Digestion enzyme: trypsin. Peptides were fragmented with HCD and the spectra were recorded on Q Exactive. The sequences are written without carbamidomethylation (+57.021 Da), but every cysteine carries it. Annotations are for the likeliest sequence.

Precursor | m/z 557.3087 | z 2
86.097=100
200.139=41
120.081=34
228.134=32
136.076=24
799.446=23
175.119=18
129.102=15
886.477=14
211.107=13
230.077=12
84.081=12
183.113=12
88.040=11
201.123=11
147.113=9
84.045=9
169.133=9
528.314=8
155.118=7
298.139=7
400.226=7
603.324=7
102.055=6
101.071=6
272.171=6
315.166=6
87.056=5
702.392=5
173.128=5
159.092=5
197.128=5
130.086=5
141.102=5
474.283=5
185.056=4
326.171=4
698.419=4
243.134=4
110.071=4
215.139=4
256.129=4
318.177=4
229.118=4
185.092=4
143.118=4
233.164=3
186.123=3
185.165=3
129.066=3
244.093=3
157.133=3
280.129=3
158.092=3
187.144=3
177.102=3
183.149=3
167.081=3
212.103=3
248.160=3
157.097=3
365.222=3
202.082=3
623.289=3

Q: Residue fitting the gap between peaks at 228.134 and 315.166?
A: The match is serine (S): gap 87.032, residue mass 87.032.

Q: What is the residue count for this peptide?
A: Length: 9 residues.

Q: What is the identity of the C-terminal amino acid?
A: The residue is arginine (R).

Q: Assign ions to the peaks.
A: y(1) +R = 175.119, y(3) +IW = 474.283, y(4) +E = 603.324, y(5) +V = 702.392, y(6) +P = 799.446, y(6)++ = 400.226, y(7) +S = 886.477, b(2) +NL = 228.134, b(3) +S = 315.166, y(1)-NH3 = 158.092, b(2)-NH3 = 211.107, b(3)-NH3 = 298.139, a(1) = 87.056, a(2) = 200.139, internal SP-CO = 157.097, internal SP-H2O = 167.081, internal PV-CO = 169.133, internal LS-CO = 173.128, internal LS-H2O = 183.113, internal SP = 185.092, internal PV = 197.128, internal LS = 201.123, internal EI-CO = 215.139, internal VE = 229.118, internal EI = 243.134, internal PVE = 326.171, Imm-E-H2O = 84.045, Imm-L/I = 86.097, Imm-E = 102.055, Imm-W = 159.092

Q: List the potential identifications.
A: NLSPVEIWR
Estimated probability: 0.99